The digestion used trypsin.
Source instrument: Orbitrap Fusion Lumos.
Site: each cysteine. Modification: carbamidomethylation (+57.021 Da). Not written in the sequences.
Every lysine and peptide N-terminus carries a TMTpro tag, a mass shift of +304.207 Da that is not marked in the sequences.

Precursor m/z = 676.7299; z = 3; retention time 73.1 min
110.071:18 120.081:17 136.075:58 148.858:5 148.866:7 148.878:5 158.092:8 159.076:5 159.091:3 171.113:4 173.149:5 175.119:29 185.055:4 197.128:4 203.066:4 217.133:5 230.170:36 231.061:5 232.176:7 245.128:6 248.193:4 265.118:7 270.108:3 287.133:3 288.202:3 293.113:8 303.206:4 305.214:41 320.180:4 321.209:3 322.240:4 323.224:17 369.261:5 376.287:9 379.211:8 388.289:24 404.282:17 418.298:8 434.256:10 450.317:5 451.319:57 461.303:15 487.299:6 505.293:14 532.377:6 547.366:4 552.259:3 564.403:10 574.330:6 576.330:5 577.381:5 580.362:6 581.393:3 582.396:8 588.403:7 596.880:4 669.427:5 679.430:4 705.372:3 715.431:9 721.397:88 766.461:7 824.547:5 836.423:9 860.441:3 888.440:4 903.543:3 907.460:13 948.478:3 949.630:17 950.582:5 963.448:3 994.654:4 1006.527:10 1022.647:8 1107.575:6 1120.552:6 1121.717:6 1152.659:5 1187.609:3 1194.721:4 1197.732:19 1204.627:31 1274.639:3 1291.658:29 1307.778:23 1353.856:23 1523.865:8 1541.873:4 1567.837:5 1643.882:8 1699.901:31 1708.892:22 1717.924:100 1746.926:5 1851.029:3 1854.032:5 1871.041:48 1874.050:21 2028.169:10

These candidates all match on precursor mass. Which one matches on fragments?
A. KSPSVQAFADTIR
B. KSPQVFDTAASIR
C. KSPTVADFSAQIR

Result: C, KSPTVADFSAQIR. In terms of matched b and y ions, the counts are 9 for A, 9 for B and 19 for C.

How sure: firm
Fragment annotation: [(120.081, "F immonium"), (158.092, "y1-NH3"), (175.119, "y1"), (287.133, "internal SAQ"), (288.202, "y2"), (305.214, "intact tag"), (369.261, "b1++"), (461.303, "b3++"), (487.299, "y4"), (574.330, "y5"), (596.880, "b6++"), (721.397, "y6"), (824.547, "b2"), (836.423, "y7"), (907.460, "y8"), (994.654, "a4"), (1006.527, "y9"), (1022.647, "b4"), (1107.575, "y10"), (1121.717, "b5"), (1187.609, "y11-NH3"), (1204.627, "y11"), (1274.639, "y12-NH3"), (1291.658, "y12"), (1307.778, "b7"), (1523.865, "b9-H2O"), (1541.873, "b9"), (2028.169, "prec")]
Probable co-eluting peptide: VAISVEK, 2+, precursor 677.43. Ions: y1 451.319, y2 580.362, b3 588.403, y3 679.430, y4 766.461, b6 903.543, y6 950.582